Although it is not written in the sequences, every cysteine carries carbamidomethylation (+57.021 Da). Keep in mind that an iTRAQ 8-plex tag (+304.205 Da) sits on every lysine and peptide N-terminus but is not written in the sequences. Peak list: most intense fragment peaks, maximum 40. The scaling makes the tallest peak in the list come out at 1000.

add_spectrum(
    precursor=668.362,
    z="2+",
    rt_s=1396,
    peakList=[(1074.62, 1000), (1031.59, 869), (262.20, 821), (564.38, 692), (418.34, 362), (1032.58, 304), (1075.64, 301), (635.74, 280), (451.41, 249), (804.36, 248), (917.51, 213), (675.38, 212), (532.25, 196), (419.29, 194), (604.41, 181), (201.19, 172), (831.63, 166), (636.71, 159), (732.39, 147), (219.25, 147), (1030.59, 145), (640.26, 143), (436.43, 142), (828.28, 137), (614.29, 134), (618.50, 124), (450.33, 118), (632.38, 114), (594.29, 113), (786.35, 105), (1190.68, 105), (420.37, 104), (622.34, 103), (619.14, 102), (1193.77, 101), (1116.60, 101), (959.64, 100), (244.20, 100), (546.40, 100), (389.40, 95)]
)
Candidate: NLEAVQDSR (confidence 99%)
Share of listed intensity explained: 42% | Bond coverage: 7 of 8 | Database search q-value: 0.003 | Measured neutral mass: 1334.709 Da | Order not shown by the fragments: S8-R9
Annotated peaks: 1074.62 -> b7, 262.20 -> y2, 1075.64 -> b7 13C, 804.36 -> y7, 917.51 -> y8, 675.38 -> y6, 532.25 -> b2, 419.29 -> b1, 604.41 -> y5, 831.63 -> b5, 732.39 -> b4, 959.64 -> b6, 244.20 -> y2-H2O or y4-H2O^2

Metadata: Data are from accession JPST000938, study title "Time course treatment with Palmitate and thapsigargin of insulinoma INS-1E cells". Sample origin: Rattus rattus. Sample details: material: INS-1E insulinoma cells; strain: INS-1E. For digestion, trypsin was used. Which instrument and fragmentation? LTQ Orbitrap Velos and CID. Fragments were measured at unit resolution, so match them within 0.5 m/z.